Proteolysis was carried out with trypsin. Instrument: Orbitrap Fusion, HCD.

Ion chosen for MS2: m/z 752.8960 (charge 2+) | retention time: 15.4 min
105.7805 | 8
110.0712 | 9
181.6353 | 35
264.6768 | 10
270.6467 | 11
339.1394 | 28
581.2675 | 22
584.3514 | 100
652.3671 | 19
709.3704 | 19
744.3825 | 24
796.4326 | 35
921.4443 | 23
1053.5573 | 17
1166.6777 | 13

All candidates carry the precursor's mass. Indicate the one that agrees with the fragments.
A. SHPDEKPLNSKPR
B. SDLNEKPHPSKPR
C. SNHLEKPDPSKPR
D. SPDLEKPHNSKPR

SNHLEKPDPSKPR, option C.

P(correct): 99%
Assigned peaks:
110.0712  immonium H
339.1394  b(3)
581.2675  b(5)
584.3514  y(5)
652.3671  y(11)²⁺
709.3704  b(6)
744.3825  prec-NH3²⁺
796.4326  y(7)
921.4443  b(8)
1053.5573  y(9)